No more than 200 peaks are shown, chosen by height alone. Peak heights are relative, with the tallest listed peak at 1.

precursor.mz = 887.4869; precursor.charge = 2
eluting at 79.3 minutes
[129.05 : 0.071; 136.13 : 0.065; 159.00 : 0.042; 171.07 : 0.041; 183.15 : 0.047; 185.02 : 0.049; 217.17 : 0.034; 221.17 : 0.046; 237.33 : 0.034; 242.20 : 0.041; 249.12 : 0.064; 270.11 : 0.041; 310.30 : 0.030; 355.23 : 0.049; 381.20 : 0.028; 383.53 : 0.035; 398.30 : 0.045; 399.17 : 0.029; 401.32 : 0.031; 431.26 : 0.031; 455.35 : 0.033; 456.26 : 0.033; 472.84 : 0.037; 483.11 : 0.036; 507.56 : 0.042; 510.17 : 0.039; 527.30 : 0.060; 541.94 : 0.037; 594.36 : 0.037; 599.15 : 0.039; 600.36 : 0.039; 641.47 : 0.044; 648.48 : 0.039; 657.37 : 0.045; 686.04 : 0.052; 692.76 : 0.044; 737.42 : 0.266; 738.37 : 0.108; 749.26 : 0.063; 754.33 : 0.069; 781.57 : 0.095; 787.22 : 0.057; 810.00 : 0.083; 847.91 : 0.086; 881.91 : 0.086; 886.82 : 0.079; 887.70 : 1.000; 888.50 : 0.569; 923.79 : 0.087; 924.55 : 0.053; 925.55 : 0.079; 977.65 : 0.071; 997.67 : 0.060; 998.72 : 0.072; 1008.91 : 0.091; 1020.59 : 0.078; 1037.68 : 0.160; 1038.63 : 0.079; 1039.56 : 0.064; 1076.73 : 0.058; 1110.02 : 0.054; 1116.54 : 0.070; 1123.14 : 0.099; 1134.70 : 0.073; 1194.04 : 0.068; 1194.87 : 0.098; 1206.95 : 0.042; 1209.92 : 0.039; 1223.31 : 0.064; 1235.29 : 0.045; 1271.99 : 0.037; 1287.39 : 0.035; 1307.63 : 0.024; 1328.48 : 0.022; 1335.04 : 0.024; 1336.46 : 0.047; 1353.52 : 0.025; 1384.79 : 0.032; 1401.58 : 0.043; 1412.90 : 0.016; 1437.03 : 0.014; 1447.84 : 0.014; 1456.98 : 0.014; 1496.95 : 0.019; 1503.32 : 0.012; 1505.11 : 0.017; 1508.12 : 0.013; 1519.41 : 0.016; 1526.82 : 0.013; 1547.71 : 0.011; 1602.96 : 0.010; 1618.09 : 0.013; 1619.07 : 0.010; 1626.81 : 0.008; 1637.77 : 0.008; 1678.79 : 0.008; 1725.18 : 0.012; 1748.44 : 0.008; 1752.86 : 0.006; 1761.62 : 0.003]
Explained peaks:
737.42: y7
997.67: y9 +FL
398.30: b5
1037.68: b10
738.37: y7 13C
1038.63: b10 13C
What it could be:
1. GGLGLLEHFLPPPPSSR (confidence 85%)
2. something unlisted (confidence 15%)
Mods: none
Source protein: Potassium/sodium hyperpolarization-activated cyclic nucleotide-gated channel 4 (Hcn4, O70507)
Residues: 951-967
Neutral mass: 1772.959 Da
Residues whose order the peaks leave open: G1-L5, L6-H8, F9-L10, P11-R17

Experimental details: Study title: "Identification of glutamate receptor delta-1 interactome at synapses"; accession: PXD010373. The sample was prepared from Mus musculus. Proteolysis was carried out with trypsin. The mass spectrometer used was Orbitrap Fusion Lumos, with HCD as the fragmentation method. Expect fragment mass errors of up to 0.5 m/z.